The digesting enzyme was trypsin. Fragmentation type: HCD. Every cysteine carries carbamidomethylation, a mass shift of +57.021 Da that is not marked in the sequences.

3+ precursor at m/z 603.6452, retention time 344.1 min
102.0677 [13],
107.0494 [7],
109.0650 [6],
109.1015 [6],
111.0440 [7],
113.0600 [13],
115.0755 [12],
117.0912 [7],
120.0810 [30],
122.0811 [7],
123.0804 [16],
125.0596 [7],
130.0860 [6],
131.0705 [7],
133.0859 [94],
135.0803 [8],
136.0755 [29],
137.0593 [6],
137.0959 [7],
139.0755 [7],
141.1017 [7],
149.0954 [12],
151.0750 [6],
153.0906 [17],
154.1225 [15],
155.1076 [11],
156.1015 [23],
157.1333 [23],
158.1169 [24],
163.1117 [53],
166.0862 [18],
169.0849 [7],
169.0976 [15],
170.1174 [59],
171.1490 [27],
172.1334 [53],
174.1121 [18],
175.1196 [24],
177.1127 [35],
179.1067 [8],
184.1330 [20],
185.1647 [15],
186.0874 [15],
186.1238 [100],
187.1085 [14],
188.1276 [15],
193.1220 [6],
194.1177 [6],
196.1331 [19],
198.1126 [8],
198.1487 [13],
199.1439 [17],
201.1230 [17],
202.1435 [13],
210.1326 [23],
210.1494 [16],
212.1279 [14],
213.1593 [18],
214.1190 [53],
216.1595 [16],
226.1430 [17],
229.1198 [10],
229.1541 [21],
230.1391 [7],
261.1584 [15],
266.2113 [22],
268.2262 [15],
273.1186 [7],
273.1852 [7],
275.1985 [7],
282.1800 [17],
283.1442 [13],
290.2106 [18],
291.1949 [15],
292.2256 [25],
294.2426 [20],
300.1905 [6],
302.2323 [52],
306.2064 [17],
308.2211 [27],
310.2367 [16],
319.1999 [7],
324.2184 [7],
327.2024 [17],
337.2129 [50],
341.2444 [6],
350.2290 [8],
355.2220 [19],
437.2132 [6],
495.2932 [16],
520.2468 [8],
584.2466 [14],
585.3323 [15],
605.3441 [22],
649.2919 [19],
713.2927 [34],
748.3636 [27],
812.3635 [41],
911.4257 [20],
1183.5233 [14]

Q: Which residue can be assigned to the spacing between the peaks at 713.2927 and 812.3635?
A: Observed 99.0708, residue mass 99.0684, matched to valine (V).

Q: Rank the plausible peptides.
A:
* NVISVLSGQVVEM[Oxidation]FDR (99%)

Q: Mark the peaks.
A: [(186.1238, "a2"), (214.1190, "b2"), (812.3635, "y6"), (713.2927, "y5"), (120.0810, "immonium F"), (748.3636, "y6-CH4SO"), (175.1196, "y1"), (911.4257, "y7"), (649.2919, "y5-CH4SO"), (282.1800, "int VIS-H2O"), (327.2024, "b3"), (495.2932, "b5-H2O"), (1183.5233, "y10"), (584.2466, "y4"), (520.2468, "y8^2+"), (273.1186, "y2-NH3"), (437.2132, "y3"), (300.1905, "int VIS")]

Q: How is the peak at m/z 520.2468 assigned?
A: m/z 520.2468: y8^2+, the last 8 residues (QVVEMFDR), charge 2+.

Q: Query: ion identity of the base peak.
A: The peak at m/z 186.1238 belongs to a2, i.e. the first 2 residues (NV), charge 1+, minus CO.

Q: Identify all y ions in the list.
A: y1, y3, y4, y5, y6, y7, y8 and y10.

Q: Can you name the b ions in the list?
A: b2 and b3.